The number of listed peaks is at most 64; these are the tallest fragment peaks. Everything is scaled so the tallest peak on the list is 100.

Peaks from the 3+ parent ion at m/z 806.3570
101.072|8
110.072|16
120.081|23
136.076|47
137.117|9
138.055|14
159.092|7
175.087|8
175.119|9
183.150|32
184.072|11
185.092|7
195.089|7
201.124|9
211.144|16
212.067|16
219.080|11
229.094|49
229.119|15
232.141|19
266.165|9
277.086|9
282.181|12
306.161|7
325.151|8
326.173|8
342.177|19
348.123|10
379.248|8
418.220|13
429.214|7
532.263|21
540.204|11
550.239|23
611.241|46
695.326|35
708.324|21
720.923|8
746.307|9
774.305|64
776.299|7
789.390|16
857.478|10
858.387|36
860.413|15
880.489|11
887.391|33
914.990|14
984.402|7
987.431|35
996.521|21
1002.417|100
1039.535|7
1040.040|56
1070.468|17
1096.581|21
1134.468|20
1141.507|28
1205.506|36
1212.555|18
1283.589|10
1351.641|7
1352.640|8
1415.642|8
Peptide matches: {"HGSEEAYIDPIAM[Oxidation]EYYNWGR": "99%"}
Monoisotopic mass: 2416.0430 Da
Intensity explained: 69%
Bonds covered: 16 of 19
From protein: Linker for activation of T-cells family member 2 (LAT2, Q9GZY6)
Organism: Homo sapiens
Order not shown by the fragments: H1-G2, S3-E5
Ion assignments: y1 (175.119); y2 (232.141); y3 (418.220); y4 (532.263); y5 (695.326); y6 (858.387); y7 (987.431); y8 (1134.468); y9 (1205.506); y11 (1415.642); y11(2+) (708.324); b2 (195.089); b5 (540.204); b6 (611.241); b7 (774.305); b8 (887.391); b9 (1002.417); b10(2+) (550.239); b11 (1212.555); b12 (1283.589); y8-CH4SO (1070.468); y9-CH4SO (1141.507); y11-CH4SO (1351.641); b9-H2O (984.402); a7 (746.307); int PI-CO (183.150); int ID-CO (201.124); int PI (211.144); int AM[Oxidation] (219.080); int ID (229.119); int M[Oxidation]E (277.086); int PIA (282.181); int IDP (326.173); int AM[Oxidation]E (348.123); int PIAM[Oxidation] (429.214); imm H (110.072); imm Y (136.076); imm W (159.092); y11-CH4SO M+1 (1352.640)

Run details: organism=Homo sapiens. Sample conditions: extract: whole proteome; method: triplex SILAC (light/medium/heavy), basic reversed-phase fractionation, Q Exactive; silac mix: light DMSO, medium lenalidomide 1 uM, heavy lenalidomide 10 uM; fraction: 05. Enzyme: trypsin. Fragmentation by HCD.